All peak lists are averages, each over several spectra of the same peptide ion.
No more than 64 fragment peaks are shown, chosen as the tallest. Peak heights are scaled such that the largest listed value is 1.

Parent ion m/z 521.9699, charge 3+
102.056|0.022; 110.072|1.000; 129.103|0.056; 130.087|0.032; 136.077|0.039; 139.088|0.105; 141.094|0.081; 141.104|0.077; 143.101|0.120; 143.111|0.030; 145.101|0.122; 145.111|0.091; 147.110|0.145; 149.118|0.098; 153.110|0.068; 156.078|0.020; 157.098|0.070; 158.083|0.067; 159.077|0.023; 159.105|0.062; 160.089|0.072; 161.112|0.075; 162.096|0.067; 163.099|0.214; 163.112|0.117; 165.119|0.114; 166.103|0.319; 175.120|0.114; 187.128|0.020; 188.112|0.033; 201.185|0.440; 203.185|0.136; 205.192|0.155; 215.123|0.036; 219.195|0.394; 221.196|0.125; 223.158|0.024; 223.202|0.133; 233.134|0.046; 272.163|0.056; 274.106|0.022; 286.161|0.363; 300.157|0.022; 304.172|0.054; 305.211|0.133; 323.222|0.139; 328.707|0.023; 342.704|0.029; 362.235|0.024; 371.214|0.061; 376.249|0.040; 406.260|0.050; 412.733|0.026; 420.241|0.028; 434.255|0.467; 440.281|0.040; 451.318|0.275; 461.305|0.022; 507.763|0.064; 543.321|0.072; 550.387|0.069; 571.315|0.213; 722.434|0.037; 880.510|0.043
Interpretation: [iTRAQ8plex]-EHLGTGDVK[iTRAQ8plex] [99%]
Chemical formula: C54[13C]14H114N18[15N]2O21
Monoisotopic mass: 1562.8878 Da
Matched intensity: 41%
Backbone bonds with an ion: 7 of 8
Protein: 2-oxoglutarate dehydrogenase E1 component (sucA, P0AFG3)
Protein's organism: Escherichia coli
Residues the ladder does not order: G6-D7
Identified fragments: 110.07 H immonium, 434.26 b1, 286.16 b2²⁺, 451.32 y1, 571.32 b2, 305.21 whole tag, 543.32 a2, 550.39 y2, 507.76 b7²⁺, 371.21 b4²⁺, 272.16 int LGT, 406.26 a1, 880.51 y6, 722.43 y4, 342.70 b3²⁺, 412.73 b5-H2O²⁺, 274.11 int TGD, 102.06 E immonium

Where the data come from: Organism(s): Escherichia coli. These are HCD spectra.